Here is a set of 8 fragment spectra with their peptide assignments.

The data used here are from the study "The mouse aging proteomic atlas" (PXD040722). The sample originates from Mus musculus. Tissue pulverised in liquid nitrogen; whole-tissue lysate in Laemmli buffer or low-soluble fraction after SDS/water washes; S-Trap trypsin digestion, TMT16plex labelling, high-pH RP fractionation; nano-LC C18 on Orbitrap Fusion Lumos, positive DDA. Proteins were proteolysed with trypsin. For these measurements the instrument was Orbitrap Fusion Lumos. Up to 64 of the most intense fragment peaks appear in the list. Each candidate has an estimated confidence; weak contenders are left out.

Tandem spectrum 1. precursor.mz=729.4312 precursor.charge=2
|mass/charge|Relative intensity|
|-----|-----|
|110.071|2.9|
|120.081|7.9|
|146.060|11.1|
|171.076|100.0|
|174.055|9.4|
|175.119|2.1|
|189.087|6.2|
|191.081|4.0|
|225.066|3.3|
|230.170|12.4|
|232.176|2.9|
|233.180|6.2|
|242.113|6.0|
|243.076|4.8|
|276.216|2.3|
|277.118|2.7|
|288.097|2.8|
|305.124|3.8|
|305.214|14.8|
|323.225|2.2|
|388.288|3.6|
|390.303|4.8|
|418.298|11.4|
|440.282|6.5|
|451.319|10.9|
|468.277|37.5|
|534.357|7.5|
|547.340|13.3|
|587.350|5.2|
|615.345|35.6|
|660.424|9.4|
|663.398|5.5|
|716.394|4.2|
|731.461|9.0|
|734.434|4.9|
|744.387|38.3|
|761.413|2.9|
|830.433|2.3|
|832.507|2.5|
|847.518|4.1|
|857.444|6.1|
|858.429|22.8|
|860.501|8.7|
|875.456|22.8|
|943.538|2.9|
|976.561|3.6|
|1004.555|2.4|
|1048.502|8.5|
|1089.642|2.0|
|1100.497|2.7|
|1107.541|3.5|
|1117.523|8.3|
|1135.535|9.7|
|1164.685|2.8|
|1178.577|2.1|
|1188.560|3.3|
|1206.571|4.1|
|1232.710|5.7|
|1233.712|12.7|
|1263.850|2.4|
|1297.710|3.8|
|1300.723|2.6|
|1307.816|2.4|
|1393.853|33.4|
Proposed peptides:
- [TMTpro]-LELAEM[Oxidation]K[TMTpro] (confidence 90%)
PTMs: a TMTpro tag on the N-terminus, oxidation on M6 and a TMTpro tag on K7 | Monoisotopic mass: 1456.8456 Da | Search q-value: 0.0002
Marked peaks:
cleaved tag	305.214
a1	390.303
b1	418.298
y1	451.319
y2-CH4SO	534.357
b2	547.340
b3	660.424
y3-CH4SO	663.398
b4	731.461
y4-CH4SO	734.434
a5	832.507
y5-CH4SO	847.518
b5	860.501
b6-CH4SO	943.538
y6-CH4SO	976.561

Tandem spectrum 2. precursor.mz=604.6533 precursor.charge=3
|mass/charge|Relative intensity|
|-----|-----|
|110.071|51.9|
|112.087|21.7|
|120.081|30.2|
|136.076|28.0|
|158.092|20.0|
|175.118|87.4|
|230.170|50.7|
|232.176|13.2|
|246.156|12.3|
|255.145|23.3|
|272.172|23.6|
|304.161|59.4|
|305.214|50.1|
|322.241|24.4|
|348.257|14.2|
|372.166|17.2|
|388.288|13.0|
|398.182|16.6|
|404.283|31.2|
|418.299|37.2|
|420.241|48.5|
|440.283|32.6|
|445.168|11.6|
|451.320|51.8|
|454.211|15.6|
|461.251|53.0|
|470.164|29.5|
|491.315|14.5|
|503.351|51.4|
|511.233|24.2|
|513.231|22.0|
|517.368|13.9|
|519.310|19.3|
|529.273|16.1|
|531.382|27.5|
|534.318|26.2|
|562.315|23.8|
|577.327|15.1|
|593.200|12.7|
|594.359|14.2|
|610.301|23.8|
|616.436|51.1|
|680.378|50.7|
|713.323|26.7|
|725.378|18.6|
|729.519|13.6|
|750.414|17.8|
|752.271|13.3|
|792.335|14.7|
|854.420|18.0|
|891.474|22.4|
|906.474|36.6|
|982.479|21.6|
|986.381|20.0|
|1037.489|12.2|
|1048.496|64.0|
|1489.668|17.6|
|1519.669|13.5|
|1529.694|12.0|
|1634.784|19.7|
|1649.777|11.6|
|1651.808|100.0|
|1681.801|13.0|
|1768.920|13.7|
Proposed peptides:
- [+304.2071]-VVIIPPHDDC[+45.9877]TPR (confidence 90%)
Marked peaks:
H immonium	110.071
R-NH3 immonium	112.087
y1-NH3	158.092
y1	175.118
y2-NH3	255.145
y2	272.172
cleaved tag	305.214
b1	404.283
y7++	445.168
b2	503.351
b3	616.436
b4	729.519
y6	752.271
p++	906.474
y8	986.381

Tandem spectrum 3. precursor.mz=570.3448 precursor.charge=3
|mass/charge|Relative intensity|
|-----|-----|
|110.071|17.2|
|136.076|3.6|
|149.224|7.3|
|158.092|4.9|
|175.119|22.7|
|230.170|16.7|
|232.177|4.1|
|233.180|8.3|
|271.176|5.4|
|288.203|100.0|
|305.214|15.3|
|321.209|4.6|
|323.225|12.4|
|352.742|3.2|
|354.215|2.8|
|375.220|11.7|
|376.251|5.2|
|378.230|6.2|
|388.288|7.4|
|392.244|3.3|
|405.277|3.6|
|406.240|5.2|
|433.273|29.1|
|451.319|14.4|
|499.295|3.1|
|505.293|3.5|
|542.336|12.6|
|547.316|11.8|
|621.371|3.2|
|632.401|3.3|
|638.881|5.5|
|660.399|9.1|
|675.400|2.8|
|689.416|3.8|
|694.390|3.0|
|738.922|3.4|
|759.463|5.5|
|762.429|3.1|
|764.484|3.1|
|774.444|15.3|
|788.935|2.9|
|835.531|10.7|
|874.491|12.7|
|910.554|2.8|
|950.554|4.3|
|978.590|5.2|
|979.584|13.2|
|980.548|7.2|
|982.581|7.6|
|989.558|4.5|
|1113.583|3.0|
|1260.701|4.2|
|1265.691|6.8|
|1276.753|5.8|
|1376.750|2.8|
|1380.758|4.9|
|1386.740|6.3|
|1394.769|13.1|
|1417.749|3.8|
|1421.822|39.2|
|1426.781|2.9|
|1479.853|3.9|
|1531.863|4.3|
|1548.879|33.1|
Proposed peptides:
- [TMTpro]-QGGIVDK[TMTpro]DLR (confidence 99%)
PTMs: a TMTpro tag on the N-terminus and a TMTpro tag on K7 | Monoisotopic mass: 1708.0129 Da | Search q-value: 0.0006
Marked peaks:
y1-NH3	158.092
y1	175.119
y2-NH3	271.176
y2	288.203
cleaved tag	305.214
a1	405.277
b1	433.273
b3	547.316
a4	632.401
y9++	638.881
b4	660.399
b5	759.463
VDK[TMTpro]D internal	762.429
y4	835.531
b6	874.491
y5	950.554
y9	1276.753
b8	1421.822

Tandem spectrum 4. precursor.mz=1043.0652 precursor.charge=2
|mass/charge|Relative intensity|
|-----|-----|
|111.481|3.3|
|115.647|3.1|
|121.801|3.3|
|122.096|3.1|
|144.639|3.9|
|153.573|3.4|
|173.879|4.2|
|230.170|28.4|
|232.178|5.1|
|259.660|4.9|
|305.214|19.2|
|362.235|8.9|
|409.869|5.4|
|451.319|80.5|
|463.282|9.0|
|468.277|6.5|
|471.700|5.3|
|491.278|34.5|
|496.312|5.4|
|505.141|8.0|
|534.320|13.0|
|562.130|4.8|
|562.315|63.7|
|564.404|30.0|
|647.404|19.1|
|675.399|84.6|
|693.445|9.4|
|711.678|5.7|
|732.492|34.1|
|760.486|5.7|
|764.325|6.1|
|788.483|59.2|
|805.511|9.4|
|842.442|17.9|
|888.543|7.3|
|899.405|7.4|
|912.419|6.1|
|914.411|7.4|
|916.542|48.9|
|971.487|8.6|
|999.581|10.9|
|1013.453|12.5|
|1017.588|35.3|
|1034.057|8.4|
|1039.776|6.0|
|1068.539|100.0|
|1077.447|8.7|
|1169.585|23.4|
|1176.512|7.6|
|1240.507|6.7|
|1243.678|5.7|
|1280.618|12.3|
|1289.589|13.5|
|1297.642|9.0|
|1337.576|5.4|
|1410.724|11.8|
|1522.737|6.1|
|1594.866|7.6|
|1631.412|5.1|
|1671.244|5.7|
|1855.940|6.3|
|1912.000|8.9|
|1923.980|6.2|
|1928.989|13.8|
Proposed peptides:
- [+304.2071]-GEALLQTPEC[+45.9877]EIK[+304.2071] (confidence 90%)
Marked peaks:
cleaved tag	305.214
b1	362.235
y1	451.319
a2	463.282
b2	491.278
PEC[+45.9877]E internal	505.141
a3	534.320
b3	562.315
y2	564.404
a4	647.404
b4	675.399
y3	693.445
a5	760.486
b5	788.483
y4	842.442
a6	888.543
b6	916.542
y5	971.487
b7-H2O	999.581
b7	1017.588
p-H2O++	1034.057
y6	1068.539
y7	1169.585
b9	1243.678
y8-NH3	1280.618
y8	1297.642
y9	1410.724

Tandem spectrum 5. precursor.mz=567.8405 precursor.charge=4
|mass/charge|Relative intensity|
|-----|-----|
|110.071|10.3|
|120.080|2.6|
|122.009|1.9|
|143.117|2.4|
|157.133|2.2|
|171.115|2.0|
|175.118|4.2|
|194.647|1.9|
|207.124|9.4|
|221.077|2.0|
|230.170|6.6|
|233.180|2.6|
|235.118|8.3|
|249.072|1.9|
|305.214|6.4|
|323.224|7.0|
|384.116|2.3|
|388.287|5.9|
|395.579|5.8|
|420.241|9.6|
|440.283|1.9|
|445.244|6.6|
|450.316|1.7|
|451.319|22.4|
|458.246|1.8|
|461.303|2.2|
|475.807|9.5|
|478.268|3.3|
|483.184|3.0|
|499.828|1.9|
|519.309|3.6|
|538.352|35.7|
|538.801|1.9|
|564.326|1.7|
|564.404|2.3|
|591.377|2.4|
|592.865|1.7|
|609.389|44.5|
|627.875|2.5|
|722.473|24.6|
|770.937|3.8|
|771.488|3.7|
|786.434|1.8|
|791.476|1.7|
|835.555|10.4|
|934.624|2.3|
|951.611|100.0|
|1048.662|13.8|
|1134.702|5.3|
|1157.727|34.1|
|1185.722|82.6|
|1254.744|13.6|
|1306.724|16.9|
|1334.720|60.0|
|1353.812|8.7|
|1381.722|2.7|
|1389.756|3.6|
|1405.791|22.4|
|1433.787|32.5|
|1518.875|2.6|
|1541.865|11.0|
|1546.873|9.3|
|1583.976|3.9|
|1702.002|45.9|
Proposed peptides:
- [+304.2071]-DVK[+304.2071]PHC[+45.9877]VLLASK[+304.2071] (confidence 90%)
Marked peaks:
H immonium	110.071
PH-CO internal	207.124
C[+45.9877]V-CO internal	221.077
PH internal	235.118
C[+45.9877]V internal	249.072
cleaved tag	305.214
PHC[+45.9877] internal	384.116
b1	420.241
y1	451.319
PHC[+45.9877]V internal	483.184
b2	519.309
y2	538.352
y3-H2O	591.377
y3	609.389
y4	722.473
y5	835.555
y6	934.624
b3	951.611
b4	1048.662
a5	1157.727
b5	1185.722
a6	1306.724
b6	1334.720
a7	1405.791
b7	1433.787
a8	1518.875
b8	1546.873

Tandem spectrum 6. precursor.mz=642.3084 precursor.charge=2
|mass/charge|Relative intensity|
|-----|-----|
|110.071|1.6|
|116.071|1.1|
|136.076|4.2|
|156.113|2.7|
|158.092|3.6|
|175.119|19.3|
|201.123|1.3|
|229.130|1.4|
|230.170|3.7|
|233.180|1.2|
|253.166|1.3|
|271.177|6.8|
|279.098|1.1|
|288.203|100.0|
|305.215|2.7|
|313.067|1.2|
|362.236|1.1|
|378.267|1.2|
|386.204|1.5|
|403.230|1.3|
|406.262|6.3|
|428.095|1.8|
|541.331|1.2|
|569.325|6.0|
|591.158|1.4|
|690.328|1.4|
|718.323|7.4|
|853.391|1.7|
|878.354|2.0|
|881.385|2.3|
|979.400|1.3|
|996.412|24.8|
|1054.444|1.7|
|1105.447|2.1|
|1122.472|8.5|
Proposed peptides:
- [+304.2071]-TYC[+45.9877]YDLR (confidence 90%)
Marked peaks:
Y immonium	136.076
y1-NH3	158.092
y1	175.119
y2-NH3	271.177
YD internal	279.098
y2	288.203
cleaved tag	305.215
YC[+45.9877] internal	313.067
a1	378.267
y3-NH3	386.204
y3	403.230
b1	406.262
C[+45.9877]YD internal	428.095
a2	541.331
b2	569.325
YC[+45.9877]YD internal	591.158
a3	690.328
b3	718.323
a4	853.391
y6	878.354
b4	881.385
b5	996.412

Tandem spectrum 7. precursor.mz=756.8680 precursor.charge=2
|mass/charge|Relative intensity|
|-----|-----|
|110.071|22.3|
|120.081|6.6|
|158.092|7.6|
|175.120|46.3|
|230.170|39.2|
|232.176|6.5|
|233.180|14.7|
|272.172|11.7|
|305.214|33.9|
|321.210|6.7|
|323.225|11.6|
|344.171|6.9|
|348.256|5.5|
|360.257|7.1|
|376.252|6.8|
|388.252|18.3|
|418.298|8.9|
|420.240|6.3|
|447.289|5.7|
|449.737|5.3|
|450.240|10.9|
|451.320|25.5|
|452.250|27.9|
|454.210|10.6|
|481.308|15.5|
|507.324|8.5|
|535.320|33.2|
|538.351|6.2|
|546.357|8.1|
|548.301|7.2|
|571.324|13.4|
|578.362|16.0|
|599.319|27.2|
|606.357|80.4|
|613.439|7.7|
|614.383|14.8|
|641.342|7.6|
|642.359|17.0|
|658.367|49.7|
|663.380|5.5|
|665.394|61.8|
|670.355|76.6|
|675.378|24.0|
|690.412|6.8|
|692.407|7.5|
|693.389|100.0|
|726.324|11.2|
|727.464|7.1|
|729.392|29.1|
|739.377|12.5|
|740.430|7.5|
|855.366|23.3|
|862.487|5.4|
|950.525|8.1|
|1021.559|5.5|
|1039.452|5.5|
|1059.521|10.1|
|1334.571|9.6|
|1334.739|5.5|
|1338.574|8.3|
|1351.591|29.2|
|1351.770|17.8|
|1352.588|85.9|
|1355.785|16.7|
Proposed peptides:
- [+304.2071]-C[+45.9877]SGQEPSLWR (confidence 90%)
Marked peaks:
y1-NH3	158.092
y1	175.120
cleaved tag	305.214
y2-NH3	344.171
b1	454.210
y5-NH3	641.342
y5	658.367
b4	726.324
b5	855.366
b7	1039.452
y9	1059.521

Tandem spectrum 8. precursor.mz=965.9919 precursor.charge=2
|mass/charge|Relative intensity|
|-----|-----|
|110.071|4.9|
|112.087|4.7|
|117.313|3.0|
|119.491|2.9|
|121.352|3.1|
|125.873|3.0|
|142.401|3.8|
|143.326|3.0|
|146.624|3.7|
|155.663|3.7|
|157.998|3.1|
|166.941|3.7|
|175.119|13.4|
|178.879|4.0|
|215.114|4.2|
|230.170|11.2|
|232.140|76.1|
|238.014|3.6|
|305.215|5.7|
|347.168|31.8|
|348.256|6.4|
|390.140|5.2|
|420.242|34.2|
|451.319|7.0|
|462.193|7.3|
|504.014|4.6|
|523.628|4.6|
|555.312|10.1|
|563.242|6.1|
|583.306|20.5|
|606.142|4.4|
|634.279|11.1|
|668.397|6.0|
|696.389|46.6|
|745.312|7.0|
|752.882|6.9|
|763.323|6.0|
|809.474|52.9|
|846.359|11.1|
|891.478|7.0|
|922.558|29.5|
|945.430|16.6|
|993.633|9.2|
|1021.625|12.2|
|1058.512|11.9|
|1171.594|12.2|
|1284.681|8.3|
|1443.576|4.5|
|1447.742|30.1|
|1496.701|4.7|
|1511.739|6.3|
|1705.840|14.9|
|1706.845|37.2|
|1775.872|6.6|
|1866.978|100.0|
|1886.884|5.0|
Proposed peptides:
- [TMTpro]-DYLLLVM[Oxidation]EATDDGR (confidence 99%)
PTMs: a TMTpro tag on the N-terminus and oxidation on M7 | Monoisotopic mass: 1929.9678 Da | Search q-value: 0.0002
Marked peaks:
R-NH3 immonium	112.087
y1	175.119
y2-NH3	215.114
y2	232.140
cleaved tag	305.215
y3	347.168
b1	420.242
y4	462.193
a2	555.312
y5	563.242
b2	583.306
y6	634.279
a3	668.397
b3	696.389
y7-H2O	745.312
y7	763.323
b4	809.474
y8-CH4SO	846.359
b5	922.558
y9-CH4SO	945.430
a6	993.633
b6	1021.625
y10-CH4SO	1058.512
y11-CH4SO	1171.594
y12-CH4SO	1284.681
y13-CH4SO	1447.742
y13	1511.739